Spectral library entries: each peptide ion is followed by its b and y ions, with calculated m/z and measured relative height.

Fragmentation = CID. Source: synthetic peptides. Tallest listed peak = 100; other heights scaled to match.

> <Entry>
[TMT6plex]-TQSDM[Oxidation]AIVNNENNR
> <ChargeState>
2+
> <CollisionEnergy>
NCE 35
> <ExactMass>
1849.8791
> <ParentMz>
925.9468
| peak_mz | norm. int. | Annotation |
| :--- | :--- | :--- |
| 331.218 | 4 | b1 |
| 403.205 | 10 | y3 |
| 459.276 | 7 | b2 |
| 532.247 | 4 | y4 |
| 546.308 | 6 | b3 |
| 646.290 | 9 | y5 |
| 661.335 | 100 | b4 |
| 760.333 | 22 | y6 |
| 760.842 | 7 | y13 2+ |
| 808.371 | 6 | b5 |
| 859.402 | 31 | y7 |
| 879.408 | 11 | b6 |
| 972.486 | 9 | y8 |
| 992.492 | 19 | b7 |
| 1043.523 | 10 | y9 |
| 1091.560 | 19 | b8 |
| 1190.558 | 40 | y10 |
| 1205.603 | 6 | b9 |
| 1305.585 | 2 | y11 |
| 1319.646 | 1 | b10 |
| 1392.617 | 6 | y12 |
| 1448.689 | 5 | b11 |
| 1520.676 | 2 | y13 |
| 1562.732 | 1 | b12 |
| 1676.775 | 4 | b13 |
//

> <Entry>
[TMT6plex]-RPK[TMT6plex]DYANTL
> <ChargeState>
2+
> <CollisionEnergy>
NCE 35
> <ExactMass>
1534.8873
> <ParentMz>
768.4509
| peak_mz | norm. int. | Annotation |
| :--- | :--- | :--- |
| 386.271 | 12 | b1 |
| 478.308 | 100 | b4 2+ |
| 559.840 | 9 | b5 2+ |
| 581.293 | 8 | y5 |
| 595.358 | 9 | b6 2+ |
| 652.380 | 41 | b7 2+ |
| 702.904 | 26 | b8 2+ |
| 840.582 | 1 | b3 |
| 955.609 | 18 | b4 |
| 1118.672 | 1 | b5 |
| 1150.631 | 16 | y8 |
| 1189.709 | 3 | b6 |
| 1303.752 | 2 | b7 |
//

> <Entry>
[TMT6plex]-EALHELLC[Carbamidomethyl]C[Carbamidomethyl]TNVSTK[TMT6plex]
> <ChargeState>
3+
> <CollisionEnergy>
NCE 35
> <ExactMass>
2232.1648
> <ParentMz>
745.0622
| peak_mz | norm. int. | Annotation |
| :--- | :--- | :--- |
| 340.700 | 5 | b4 2+ |
| 359.213 | 2 | b1 |
| 376.276 | 15 | y1 |
| 405.221 | 24 | b5 2+ |
| 430.250 | 2 | b2 |
| 461.763 | 24 | b6 2+ |
| 477.323 | 13 | y2 |
| 518.305 | 15 | b7 2+ |
| 519.776 | 2 | y7 2+ |
| 543.334 | 8 | b3 |
| 564.355 | 69 | y3 |
| 598.321 | 19 | b8 2+ |
| 599.792 | 7 | y8 2+ |
| 656.334 | 4 | y9 2+ |
| 663.424 | 17 | y4 |
| 678.336 | 12 | b9 2+ |
| 680.393 | 7 | b4 |
| 712.876 | 4 | y10 2+ |
| 728.860 | 7 | b10 2+ |
| 777.467 | 26 | y5 |
| 785.881 | 41 | b11 2+ |
| 809.435 | 4 | b5 |
| 835.416 | 100 | b12 2+ |
| 845.926 | 2 | y12 2+ |
| 878.514 | 19 | y6 |
| 902.468 | 14 | y13 2+ |
| 922.520 | 8 | b6 |
| 929.455 | 4 | b14 2+ |
| 937.987 | 1 | y14 2+ |
| 1035.604 | 11 | b7 |
| 1038.545 | 13 | y7 |
| 1195.634 | 3 | b8 |
| 1198.576 | 10 | y8 |
| 1311.660 | 3 | y9 |
//

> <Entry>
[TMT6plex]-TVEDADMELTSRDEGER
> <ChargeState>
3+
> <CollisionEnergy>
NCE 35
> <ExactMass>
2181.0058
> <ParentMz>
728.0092
| peak_mz | norm. int. | Annotation |
| :--- | :--- | :--- |
| 303.130 | 2 | y5 2+ |
| 304.162 | 1 | y2 |
| 331.218 | 6 | b1 |
| 361.183 | 21 | y3 |
| 424.696 | 3 | y7 2+ |
| 430.286 | 6 | b2 |
| 475.220 | 2 | y8 2+ |
| 490.226 | 61 | y4 |
| 531.762 | 23 | y9 2+ |
| 559.329 | 11 | b3 |
| 596.284 | 10 | y10 2+ |
| 605.253 | 14 | y5 |
| 661.804 | 100 | y11 2+ |
| 674.356 | 53 | b4 |
| 719.317 | 29 | y12 2+ |
| 745.393 | 10 | b5 |
| 754.836 | 36 | y13 2+ |
| 761.354 | 7 | y6 |
| 789.388 | 11 | b12 2+ |
| 812.349 | 16 | y14 2+ |
| 846.901 | 68 | b13 2+ |
| 860.420 | 78 | b6 |
| 876.871 | 7 | y15 2+ |
| 911.422 | 39 | b14 2+ |
| 926.405 | 12 | y16 2+ |
| 939.933 | 5 | b15 2+ |
| 949.433 | 3 | y8 |
| 991.460 | 12 | b7 |
| 1004.454 | 44 | b16 2+ |
| 1062.517 | 2 | y9 |
| 1120.503 | 19 | b8 |
| 1233.587 | 3 | b9 |
| 1322.600 | 1 | y11 |
| 1334.635 | 3 | b10 |
//

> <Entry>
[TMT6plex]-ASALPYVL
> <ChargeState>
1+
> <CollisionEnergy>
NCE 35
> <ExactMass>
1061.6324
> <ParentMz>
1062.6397
| peak_mz | norm. int. | Annotation |
| :--- | :--- | :--- |
| 301.207 | 1 | b1 |
| 388.239 | 14 | b2 |
| 459.276 | 41 | b3 |
| 491.286 | 3 | y4 |
| 572.361 | 100 | b4 |
| 604.370 | 4 | y5 |
| 669.413 | 6 | b5 |
| 675.408 | 2 | y6 |
| 762.440 | 2 | y7 |
| 832.477 | 36 | b6 |
| 931.545 | 93 | b7 |
//

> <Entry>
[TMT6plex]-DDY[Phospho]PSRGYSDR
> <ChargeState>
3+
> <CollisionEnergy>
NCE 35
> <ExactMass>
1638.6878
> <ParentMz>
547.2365
| peak_mz | norm. int. | Annotation |
| :--- | :--- | :--- |
| 175.119 | 18 | y1 |
| 290.146 | 1 | y2 |
| 345.197 | 11 | b1 |
| 377.178 | 10 | y3 |
| 420.702 | 3 | y7 2+ |
| 460.224 | 63 | b2 |
| 469.228 | 7 | y8 2+ |
| 522.223 | 15 | b6 2+ |
| 540.241 | 3 | y4 |
| 550.734 | 11 | b7 2+ |
| 590.743 | 63 | y9 2+ |
| 597.263 | 29 | y5 |
| 632.266 | 7 | b8 2+ |
| 648.256 | 15 | y10 2+ |
| 675.782 | 4 | b9 2+ |
| 703.254 | 16 | b3 |
| 733.295 | 100 | b10 2+ |
| 800.307 | 1 | b4 |
| 887.339 | 2 | b5 |
//

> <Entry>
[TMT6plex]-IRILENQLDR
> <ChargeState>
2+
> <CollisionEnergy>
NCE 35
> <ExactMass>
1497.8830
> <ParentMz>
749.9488
| peak_mz | norm. int. | Annotation |
| :--- | :--- | :--- |
| 290.146 | 1 | y2 |
| 343.254 | 3 | b1 |
| 403.230 | 1 | y3 |
| 427.787 | 2 | b5 2+ |
| 484.808 | 2 | b6 2+ |
| 499.355 | 8 | b2 |
| 531.289 | 2 | y4 |
| 548.837 | 8 | b7 2+ |
| 578.825 | 2 | y9 2+ |
| 605.379 | 7 | b8 2+ |
| 612.439 | 3 | b3 |
| 645.331 | 37 | y5 |
| 662.893 | 51 | b9 2+ |
| 725.523 | 7 | b4 |
| 774.374 | 2 | y6 |
| 854.566 | 36 | b5 |
| 887.458 | 4 | y7 |
| 968.609 | 3 | b6 |
| 1000.542 | 10 | y8 |
| 1096.668 | 4 | b7 |
| 1156.643 | 1 | y9 |
| 1209.752 | 4 | b8 |
| 1324.779 | 100 | b9 |
//

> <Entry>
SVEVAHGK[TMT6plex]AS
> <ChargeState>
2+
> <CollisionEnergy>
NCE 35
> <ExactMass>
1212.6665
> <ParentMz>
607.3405
| peak_mz | norm. int. | Annotation |
| :--- | :--- | :--- |
| 187.108 | 3 | b2 |
| 312.161 | 7 | b6 2+ |
| 316.150 | 12 | b3 |
| 364.716 | 43 | y5 2+ |
| 400.235 | 10 | y6 2+ |
| 415.219 | 17 | b4 |
| 449.769 | 17 | y7 2+ |
| 486.256 | 15 | b5 |
| 514.290 | 32 | y8 2+ |
| 519.301 | 44 | b8 2+ |
| 534.345 | 7 | y3 |
| 554.819 | 100 | b9 2+ |
| 563.825 | 12 | y9 2+ |
| 591.366 | 77 | y4 |
| 623.315 | 18 | b6 |
| 680.336 | 5 | b7 |
| 728.425 | 58 | y5 |
| 799.462 | 36 | y6 |
| 898.531 | 3 | y7 |
| 1027.573 | 3 | y8 |
//

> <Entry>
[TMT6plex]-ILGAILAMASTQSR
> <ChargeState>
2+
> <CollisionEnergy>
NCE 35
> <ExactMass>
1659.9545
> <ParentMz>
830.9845
| peak_mz | norm. int. | Annotation |
| :--- | :--- | :--- |
| 343.254 | 56 | b1 |
| 390.210 | 3 | y3 |
| 456.338 | 40 | b2 |
| 491.257 | 5 | y4 |
| 513.360 | 40 | b3 |
| 578.289 | 16 | y5 |
| 584.397 | 77 | b4 |
| 649.326 | 24 | y6 |
| 697.481 | 80 | b5 |
| 780.367 | 37 | y7 |
| 810.565 | 60 | b6 |
| 851.404 | 60 | y8 |
| 881.602 | 54 | b7 |
| 964.488 | 78 | y9 |
| 1012.643 | 21 | b8 |
| 1077.572 | 50 | y10 |
| 1083.680 | 23 | b9 |
| 1148.609 | 23 | y11 |
| 1170.712 | 7 | b10 |
| 1205.631 | 96 | y12 |
| 1318.715 | 100 | y13 |
| 1399.818 | 3 | b12 |
| 1486.850 | 6 | b13 |
//

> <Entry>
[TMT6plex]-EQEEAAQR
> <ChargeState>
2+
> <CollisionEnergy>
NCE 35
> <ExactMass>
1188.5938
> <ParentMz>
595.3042
| peak_mz | norm. int. | Annotation |
| :--- | :--- | :--- |
| 175.119 | 15 | y1 |
| 223.130 | 2 | y4 2+ |
| 287.651 | 3 | y5 2+ |
| 303.178 | 9 | y2 |
| 352.172 | 2 | y6 2+ |
| 359.213 | 28 | b1 |
| 374.215 | 8 | y3 |
| 416.201 | 7 | y7 2+ |
| 445.252 | 73 | y4 |
| 487.271 | 34 | b2 |
| 574.294 | 95 | y5 |
| 616.314 | 41 | b3 |
| 703.337 | 22 | y6 |
| 745.357 | 100 | b4 |
| 816.394 | 69 | b5 |
| 831.396 | 40 | y7 |
| 887.431 | 62 | b6 |
| 1015.489 | 67 | b7 |
//

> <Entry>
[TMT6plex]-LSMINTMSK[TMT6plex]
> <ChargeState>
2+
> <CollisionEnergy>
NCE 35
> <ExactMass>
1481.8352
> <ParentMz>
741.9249
| peak_mz | norm. int. | Annotation |
| :--- | :--- | :--- |
| 343.254 | 47 | b1 |
| 376.276 | 30 | y1 |
| 430.286 | 44 | b2 |
| 461.765 | 2 | y6 2+ |
| 463.308 | 51 | y2 |
| 561.327 | 73 | b3 |
| 594.348 | 44 | y3 |
| 674.411 | 66 | b4 |
| 695.396 | 40 | y4 |
| 788.454 | 40 | b5 |
| 809.439 | 100 | y5 |
| 889.501 | 28 | b6 |
| 922.523 | 62 | y6 |
| 1020.542 | 22 | b7 |
| 1053.563 | 33 | y7 |
| 1107.574 | 22 | b8 |
| 1140.595 | 95 | y8 |
//

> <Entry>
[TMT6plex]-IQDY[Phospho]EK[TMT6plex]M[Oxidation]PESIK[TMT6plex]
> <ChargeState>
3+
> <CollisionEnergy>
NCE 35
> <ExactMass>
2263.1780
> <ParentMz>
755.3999
| peak_mz | norm. int. | Annotation |
| :--- | :--- | :--- |
| 343.254 | 18 | b1 |
| 376.276 | 21 | y1 |
| 401.747 | 2 | y5 2+ |
| 471.313 | 9 | b2 |
| 489.360 | 12 | y2 |
| 576.392 | 30 | y3 |
| 586.340 | 81 | b3 |
| 653.894 | 19 | y7 2+ |
| 658.339 | 60 | b6 2+ |
| 705.434 | 13 | y4 |
| 718.415 | 3 | y8 2+ |
| 731.856 | 100 | b7 2+ |
| 802.487 | 87 | y5 |
| 829.369 | 4 | b4 |
| 839.930 | 76 | y9 2+ |
| 844.904 | 23 | b9 2+ |
| 888.420 | 7 | b10 2+ |
| 897.443 | 10 | y10 2+ |
| 944.962 | 2 | b11 2+ |
| 949.523 | 7 | y6 |
| 958.412 | 17 | b5 |
| 1306.781 | 1 | y7 |
| 1315.670 | 1 | b6 |
//

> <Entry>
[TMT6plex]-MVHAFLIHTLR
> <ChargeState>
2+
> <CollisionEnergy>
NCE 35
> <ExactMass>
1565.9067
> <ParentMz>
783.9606
| peak_mz | norm. int. | Annotation |
| :--- | :--- | :--- |
| 288.203 | 4 | y2 |
| 361.211 | 48 | b1 |
| 376.742 | 100 | y6 2+ |
| 389.251 | 5 | y3 |
| 408.225 | 13 | b5 2+ |
| 450.277 | 3 | y7 2+ |
| 460.279 | 47 | b2 |
| 464.767 | 6 | b6 2+ |
| 521.309 | 5 | b7 2+ |
| 526.310 | 23 | y4 |
| 554.325 | 5 | y9 2+ |
| 589.839 | 14 | b8 2+ |
| 597.338 | 38 | b3 |
| 603.859 | 6 | y10 2+ |
| 639.394 | 19 | y5 |
| 640.363 | 21 | b9 2+ |
| 668.375 | 34 | b4 |
| 696.905 | 18 | b10 2+ |
| 752.478 | 82 | y6 |
| 815.444 | 25 | b5 |
| 899.546 | 44 | y7 |
| 928.528 | 31 | b6 |
| 970.583 | 58 | y8 |
| 1041.612 | 39 | b7 |
| 1107.642 | 84 | y9 |
| 1178.671 | 8 | b8 |
| 1206.711 | 44 | y10 |
| 1279.718 | 3 | b9 |
| 1392.802 | 9 | b10 |
//

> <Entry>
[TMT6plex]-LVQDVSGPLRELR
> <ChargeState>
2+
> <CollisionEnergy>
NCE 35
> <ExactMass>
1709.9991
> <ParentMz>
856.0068
| peak_mz | norm. int. | Annotation |
| :--- | :--- | :--- |
| 288.203 | 11 | y2 |
| 343.254 | 10 | b1 |
| 417.246 | 2 | y3 |
| 442.323 | 9 | b2 |
| 513.806 | 6 | y9 2+ |
| 570.381 | 7 | b3 |
| 571.320 | 3 | y10 2+ |
| 573.347 | 1 | y4 |
| 635.349 | 1 | y11 2+ |
| 647.888 | 2 | b10 2+ |
| 684.883 | 8 | y12 2+ |
| 685.408 | 100 | b4 |
| 686.431 | 17 | y5 |
| 712.409 | 4 | b11 2+ |
| 768.951 | 14 | b12 2+ |
| 783.484 | 3 | y6 |
| 784.477 | 7 | b5 |
| 840.505 | 6 | y7 |
| 871.509 | 9 | b6 |
| 927.537 | 3 | y8 |
| 928.530 | 4 | b7 |
| 1025.583 | 2 | b8 |
| 1026.605 | 61 | y9 |
| 1138.667 | 2 | b9 |
| 1141.632 | 5 | y10 |
| 1269.691 | 1 | y11 |
| 1294.768 | 4 | b10 |
| 1368.759 | 2 | y12 |
| 1423.811 | 23 | b11 |
| 1536.895 | 10 | b12 |
//